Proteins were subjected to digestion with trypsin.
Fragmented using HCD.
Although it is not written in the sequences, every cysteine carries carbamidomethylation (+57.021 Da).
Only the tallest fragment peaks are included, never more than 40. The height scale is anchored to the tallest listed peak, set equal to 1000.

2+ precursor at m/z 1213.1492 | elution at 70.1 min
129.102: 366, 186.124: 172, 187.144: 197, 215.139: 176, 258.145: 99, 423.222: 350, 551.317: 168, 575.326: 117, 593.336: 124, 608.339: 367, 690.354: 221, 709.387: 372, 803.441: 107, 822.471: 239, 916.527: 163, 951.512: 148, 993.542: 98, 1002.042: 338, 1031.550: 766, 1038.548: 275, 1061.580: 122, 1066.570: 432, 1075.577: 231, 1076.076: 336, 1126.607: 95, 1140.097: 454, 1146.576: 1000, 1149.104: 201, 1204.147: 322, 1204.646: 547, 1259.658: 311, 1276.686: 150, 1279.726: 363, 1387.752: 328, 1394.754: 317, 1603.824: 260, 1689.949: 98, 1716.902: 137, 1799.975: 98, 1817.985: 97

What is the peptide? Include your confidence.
{"TLFGRDLLDDLKSELTGKFEK": "99%"}

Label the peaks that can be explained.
[(129.102, "y1-H2O"), (186.124, "internal-GK"), (187.144, "a2"), (215.139, "b2"), (258.145, "y2-H2O"), (423.222, "y3"), (551.317, "y4"), (575.326, "b5"), (608.339, "y5"), (690.354, "b6"), (709.387, "y6"), (803.441, "b7"), (822.471, "y7"), (916.527, "b8"), (951.512, "y8"), (1002.042, "b18++"), (1031.550, "b9"), (1038.548, "y9"), (1066.570, "b19-H2O++"), (1075.577, "b19++"), (1076.076, "b19++ isotope"), (1140.097, "b20++"), (1146.576, "b10"), (1204.147, "precursor-H2O++"), (1204.646, "precursor-NH3++"), (1259.658, "b11"), (1279.726, "y11"), (1387.752, "b12"), (1394.754, "y12"), (1603.824, "b14"), (1716.902, "b15")]

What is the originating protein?
Annexin A5 (ANXA5, P08758), residues 59 to 79.

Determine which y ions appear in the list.
y3, y4, y5, y6, y7, y8, y9, y11 and y12.

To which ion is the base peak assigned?
m/z 1146.576 corresponds to b10, i.e. the first 10 residues (TLFGRDLLDD), charge 1+.